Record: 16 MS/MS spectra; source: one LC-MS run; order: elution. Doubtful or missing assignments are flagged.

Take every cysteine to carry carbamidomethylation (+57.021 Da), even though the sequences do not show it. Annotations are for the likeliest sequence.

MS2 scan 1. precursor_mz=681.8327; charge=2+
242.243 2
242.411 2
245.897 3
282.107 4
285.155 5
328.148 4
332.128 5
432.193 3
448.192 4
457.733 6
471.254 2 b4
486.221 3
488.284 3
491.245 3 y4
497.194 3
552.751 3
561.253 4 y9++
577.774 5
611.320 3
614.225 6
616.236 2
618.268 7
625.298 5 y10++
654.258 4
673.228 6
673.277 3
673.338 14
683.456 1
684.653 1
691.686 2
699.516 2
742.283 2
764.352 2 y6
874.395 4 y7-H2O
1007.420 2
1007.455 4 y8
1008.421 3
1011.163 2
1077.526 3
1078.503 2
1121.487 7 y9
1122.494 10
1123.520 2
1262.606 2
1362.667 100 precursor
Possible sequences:
- LKNDQSWENTK (high, 90%)
Formula: C58H91N17O21
Error: -4.9 ppm
Precursor neutral mass: 1361.651 Da

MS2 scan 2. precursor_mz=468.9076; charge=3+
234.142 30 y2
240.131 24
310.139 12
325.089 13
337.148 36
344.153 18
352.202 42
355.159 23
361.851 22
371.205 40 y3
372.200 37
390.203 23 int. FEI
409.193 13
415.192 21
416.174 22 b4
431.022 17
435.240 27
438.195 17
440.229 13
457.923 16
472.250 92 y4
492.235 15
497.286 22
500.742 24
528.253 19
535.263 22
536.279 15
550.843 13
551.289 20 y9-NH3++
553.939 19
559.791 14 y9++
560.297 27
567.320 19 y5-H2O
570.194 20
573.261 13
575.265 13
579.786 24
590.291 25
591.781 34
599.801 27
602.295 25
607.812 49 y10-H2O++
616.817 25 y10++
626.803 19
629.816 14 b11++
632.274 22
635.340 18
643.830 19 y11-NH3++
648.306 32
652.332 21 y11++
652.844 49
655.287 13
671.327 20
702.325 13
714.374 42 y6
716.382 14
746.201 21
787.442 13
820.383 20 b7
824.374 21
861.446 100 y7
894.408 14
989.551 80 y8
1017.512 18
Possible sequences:
- TANEKFEITHSK (very high, 99%)
Formula: C61H97N17O21
Error: -2.5 ppm
Precursor neutral mass: 1403.701 Da

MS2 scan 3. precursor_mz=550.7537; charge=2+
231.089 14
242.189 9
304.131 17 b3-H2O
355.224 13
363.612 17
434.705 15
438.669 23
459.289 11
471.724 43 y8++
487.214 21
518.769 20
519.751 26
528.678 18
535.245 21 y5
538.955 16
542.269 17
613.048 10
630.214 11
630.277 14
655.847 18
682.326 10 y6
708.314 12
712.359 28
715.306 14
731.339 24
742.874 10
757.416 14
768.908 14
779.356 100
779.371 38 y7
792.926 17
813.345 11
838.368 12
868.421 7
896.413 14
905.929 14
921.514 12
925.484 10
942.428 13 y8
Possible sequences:
- GTYPFDGSTR (high, 90%)
Formula: C48H69N13O17
Error: -0.5 ppm
Precursor neutral mass: 1099.493 Da

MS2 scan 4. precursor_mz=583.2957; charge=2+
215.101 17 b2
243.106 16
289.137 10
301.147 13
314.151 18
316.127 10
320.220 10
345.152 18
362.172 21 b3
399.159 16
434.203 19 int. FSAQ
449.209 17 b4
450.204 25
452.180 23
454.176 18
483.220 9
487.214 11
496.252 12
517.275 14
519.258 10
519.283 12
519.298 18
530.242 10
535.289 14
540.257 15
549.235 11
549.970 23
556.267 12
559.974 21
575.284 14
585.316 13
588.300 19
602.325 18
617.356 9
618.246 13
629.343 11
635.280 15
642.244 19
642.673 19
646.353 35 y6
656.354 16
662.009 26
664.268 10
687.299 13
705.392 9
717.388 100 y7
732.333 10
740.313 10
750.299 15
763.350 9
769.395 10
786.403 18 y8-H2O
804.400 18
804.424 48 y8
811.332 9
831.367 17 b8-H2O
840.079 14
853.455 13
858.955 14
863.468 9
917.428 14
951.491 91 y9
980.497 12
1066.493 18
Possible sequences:
- VDFSAQNSIGK (high, 90%)
Formula: C50H80N14O18
Error: -0.6 ppm
Precursor neutral mass: 1164.577 Da

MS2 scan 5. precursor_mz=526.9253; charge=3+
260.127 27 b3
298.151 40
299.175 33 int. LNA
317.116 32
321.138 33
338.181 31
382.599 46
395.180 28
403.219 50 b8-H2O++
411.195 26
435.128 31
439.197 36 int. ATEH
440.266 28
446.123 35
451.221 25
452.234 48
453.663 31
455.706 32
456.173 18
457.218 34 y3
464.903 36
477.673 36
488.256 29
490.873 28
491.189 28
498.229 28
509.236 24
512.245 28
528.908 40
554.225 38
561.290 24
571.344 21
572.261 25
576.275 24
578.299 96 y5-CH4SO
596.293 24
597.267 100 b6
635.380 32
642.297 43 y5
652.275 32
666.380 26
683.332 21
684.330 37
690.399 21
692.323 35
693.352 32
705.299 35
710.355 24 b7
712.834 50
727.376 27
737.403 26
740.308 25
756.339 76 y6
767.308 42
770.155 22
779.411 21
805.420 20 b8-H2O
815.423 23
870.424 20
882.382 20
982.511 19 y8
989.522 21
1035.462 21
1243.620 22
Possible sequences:
- SATEHAILNANYM[+15.9949]K (high, 90%)
Formula: C67H107N19O23S
Error: +2.1 ppm
Precursor neutral mass: 1577.754 Da

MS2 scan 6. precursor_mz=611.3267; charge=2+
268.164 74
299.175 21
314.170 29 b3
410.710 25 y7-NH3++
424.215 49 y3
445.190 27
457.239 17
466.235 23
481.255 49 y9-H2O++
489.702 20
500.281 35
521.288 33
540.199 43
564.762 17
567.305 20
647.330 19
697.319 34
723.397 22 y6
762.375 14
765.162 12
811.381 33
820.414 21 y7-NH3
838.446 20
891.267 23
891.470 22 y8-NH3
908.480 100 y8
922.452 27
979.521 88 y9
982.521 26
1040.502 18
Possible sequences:
- ELAANLSVNYK (high, 90%)
Formula: C54H88N14O18
Error: -1.0 ppm
Precursor neutral mass: 1220.639 Da

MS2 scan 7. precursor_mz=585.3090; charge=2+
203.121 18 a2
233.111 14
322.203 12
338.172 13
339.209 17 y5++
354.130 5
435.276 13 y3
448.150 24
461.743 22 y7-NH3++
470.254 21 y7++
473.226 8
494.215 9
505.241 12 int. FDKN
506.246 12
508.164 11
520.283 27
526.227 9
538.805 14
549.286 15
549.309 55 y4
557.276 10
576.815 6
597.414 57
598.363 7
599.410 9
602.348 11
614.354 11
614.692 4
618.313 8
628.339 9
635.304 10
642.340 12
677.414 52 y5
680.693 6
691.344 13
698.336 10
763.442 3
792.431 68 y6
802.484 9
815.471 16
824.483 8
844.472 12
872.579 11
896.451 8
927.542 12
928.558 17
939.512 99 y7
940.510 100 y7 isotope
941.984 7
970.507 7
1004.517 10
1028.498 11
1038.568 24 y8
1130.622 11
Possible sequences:
- MVFDKNLFR (very high, 99%)
Formula: C54H84N14O13S
Error: -2.4 ppm
Precursor neutral mass: 1168.603 Da

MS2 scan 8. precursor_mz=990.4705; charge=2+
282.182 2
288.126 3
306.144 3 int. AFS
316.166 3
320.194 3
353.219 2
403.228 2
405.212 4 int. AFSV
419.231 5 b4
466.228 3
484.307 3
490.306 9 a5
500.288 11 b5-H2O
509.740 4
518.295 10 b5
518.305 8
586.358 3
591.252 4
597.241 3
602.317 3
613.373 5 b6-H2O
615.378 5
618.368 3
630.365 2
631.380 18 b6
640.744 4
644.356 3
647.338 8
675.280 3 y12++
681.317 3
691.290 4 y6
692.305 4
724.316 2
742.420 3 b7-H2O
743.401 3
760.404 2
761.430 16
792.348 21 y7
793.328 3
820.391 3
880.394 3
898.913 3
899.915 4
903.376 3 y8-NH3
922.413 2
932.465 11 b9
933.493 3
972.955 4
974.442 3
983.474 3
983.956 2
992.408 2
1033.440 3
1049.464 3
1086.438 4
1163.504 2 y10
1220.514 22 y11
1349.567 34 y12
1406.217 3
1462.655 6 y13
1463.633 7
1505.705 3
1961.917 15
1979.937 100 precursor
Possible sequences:
- IAFSVIEGDQQTTNDADR (high, 90%)
Formula: C82H130N24O33
Error: +1.6 ppm
Precursor neutral mass: 1978.926 Da

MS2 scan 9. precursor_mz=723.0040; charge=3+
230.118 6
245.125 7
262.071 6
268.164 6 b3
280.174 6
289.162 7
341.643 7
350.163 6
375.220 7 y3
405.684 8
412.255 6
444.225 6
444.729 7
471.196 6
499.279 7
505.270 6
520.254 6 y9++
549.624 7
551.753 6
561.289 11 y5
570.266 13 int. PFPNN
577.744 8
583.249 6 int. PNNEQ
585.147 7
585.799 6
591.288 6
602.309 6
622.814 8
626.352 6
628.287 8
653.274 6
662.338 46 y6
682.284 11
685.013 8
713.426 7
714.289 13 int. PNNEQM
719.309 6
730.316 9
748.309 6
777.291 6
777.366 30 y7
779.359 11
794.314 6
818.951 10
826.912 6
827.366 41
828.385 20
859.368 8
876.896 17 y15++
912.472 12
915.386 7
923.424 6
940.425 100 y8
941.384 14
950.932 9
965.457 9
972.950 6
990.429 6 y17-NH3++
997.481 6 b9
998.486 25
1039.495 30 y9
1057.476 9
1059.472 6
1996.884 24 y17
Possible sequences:
- AVPFPNNEQMVYDTGEDLK (very high, 99%)
Formula: C95H143N23O33S
Error: -1.7 ppm
Precursor neutral mass: 2165.990 Da

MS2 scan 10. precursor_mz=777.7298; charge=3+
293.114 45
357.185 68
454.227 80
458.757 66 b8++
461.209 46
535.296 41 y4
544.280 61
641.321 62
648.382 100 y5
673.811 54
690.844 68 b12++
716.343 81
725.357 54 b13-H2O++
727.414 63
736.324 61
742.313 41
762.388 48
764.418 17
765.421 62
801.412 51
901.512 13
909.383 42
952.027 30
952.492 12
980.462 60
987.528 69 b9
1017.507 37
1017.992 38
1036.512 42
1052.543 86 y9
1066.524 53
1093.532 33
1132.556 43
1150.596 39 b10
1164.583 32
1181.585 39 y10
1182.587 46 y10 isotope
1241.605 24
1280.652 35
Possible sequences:
- SVISRPEFAYETSTDINVFR (high, 90%)
Formula: C104H159N27O34
Error: +5.7 ppm
Precursor neutral mass: 2330.168 Da

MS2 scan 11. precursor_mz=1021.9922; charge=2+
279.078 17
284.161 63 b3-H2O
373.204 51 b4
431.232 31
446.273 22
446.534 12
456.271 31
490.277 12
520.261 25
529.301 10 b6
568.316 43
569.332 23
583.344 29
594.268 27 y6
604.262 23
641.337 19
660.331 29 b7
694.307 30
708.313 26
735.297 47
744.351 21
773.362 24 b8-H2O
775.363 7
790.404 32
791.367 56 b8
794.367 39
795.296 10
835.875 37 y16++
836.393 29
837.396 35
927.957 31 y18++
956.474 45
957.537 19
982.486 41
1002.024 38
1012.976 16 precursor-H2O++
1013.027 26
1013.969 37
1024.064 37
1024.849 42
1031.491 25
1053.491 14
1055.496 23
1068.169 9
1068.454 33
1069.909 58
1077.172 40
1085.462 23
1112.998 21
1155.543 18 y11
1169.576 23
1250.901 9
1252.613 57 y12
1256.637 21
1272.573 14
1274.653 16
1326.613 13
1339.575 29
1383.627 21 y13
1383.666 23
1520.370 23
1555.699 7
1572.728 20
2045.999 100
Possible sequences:
- STIAVGMMPAELTFSSDGTK (high, 90%)
Formula: C87H143N21O31S2
Error: -0.1 ppm
Precursor neutral mass: 2041.970 Da

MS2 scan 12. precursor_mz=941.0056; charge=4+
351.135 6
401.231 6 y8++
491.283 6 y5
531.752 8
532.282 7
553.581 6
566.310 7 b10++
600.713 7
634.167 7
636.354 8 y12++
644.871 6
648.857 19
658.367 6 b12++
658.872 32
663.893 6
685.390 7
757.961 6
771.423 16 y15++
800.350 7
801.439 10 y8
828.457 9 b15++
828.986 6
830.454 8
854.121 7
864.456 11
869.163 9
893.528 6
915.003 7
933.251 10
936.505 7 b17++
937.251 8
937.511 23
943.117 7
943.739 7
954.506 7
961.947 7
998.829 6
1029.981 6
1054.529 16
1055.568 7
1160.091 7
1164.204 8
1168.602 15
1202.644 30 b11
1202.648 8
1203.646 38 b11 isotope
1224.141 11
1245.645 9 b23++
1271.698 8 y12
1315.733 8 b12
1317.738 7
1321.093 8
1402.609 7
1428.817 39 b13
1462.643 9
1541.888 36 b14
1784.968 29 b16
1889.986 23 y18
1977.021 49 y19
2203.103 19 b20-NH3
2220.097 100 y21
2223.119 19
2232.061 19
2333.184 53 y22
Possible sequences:
- KLPTLNATEYALLLNESYANGGRPLPYPNVSSLGK (high, 90%)
Formula: C170H270N44O52
Error: +2.6 ppm
Precursor neutral mass: 3759.993 Da

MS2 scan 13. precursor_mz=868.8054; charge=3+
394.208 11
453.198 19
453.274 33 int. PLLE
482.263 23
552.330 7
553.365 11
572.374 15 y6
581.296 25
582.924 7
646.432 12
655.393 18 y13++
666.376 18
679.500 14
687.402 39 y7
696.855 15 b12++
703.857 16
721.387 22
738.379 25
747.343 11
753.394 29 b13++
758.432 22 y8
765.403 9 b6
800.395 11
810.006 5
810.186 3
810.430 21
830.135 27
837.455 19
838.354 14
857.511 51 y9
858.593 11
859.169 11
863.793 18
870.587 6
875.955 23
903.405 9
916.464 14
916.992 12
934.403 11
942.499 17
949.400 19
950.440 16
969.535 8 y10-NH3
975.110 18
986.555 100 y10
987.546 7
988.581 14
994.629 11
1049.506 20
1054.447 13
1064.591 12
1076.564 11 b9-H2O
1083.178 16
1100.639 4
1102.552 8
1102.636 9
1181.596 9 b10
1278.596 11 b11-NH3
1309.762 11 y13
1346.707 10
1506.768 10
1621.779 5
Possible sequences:
- TKVLYCETVSNPLLEVADIAGLAK (high, 90%)
Formula: C116H194N28O37S
Error: +2.4 ppm
Precursor neutral mass: 2603.394 Da

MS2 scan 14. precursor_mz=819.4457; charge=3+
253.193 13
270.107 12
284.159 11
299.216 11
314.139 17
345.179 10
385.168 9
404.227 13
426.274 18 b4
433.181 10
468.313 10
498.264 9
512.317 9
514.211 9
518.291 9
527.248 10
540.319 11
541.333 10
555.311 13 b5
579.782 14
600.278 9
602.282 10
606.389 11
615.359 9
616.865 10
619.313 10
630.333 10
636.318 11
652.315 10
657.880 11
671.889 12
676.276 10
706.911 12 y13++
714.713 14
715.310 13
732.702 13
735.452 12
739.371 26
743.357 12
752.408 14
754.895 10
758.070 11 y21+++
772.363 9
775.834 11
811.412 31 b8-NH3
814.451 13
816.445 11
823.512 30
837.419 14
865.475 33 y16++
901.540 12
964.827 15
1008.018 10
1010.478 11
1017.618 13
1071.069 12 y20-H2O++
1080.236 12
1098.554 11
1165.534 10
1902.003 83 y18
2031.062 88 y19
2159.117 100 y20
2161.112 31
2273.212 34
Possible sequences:
- ALLQETATTDAIREVIELVDAGK (low, 60%)
Precursor neutral mass: 2455.315 Da

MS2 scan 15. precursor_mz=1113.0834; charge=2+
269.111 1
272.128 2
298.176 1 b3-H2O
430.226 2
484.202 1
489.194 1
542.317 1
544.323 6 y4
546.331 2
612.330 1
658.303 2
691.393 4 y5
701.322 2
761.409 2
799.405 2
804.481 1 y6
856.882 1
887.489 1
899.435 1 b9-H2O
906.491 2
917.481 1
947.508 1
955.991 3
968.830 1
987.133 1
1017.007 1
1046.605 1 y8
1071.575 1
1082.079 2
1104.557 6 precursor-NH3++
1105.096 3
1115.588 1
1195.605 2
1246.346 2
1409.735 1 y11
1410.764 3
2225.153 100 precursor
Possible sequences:
- TTLSADNITFDELLFHIFK (high, 90%)
Formula: C104H157N23O31
Error: +4.8 ppm
Precursor neutral mass: 2224.152 Da

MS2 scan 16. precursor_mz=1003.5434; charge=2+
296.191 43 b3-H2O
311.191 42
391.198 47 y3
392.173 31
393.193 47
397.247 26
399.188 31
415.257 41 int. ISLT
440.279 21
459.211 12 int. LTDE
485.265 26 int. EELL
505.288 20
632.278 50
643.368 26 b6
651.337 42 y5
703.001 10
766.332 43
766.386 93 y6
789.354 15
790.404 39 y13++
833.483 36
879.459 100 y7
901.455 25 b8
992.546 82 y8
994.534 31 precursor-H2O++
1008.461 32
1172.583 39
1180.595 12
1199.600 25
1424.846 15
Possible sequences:
- LISLTDEELLIDFLDTR (very high, 99%)
Formula: C90H148N20O31
Error: +5.1 ppm
Precursor neutral mass: 2005.072 Da

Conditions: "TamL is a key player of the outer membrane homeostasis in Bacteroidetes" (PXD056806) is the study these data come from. The biological source of the sample is Flavobacterium johnsoniae. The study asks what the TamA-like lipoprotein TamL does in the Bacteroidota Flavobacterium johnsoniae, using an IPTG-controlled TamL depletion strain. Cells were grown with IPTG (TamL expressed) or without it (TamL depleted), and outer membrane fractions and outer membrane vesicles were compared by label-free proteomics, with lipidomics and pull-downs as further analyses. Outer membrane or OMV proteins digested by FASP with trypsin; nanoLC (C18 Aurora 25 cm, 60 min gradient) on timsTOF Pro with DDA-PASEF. Sample details: medium: CYE medium. Enzyme used for proteolysis: trypsin. MS/MS acquired on timsTOF Pro.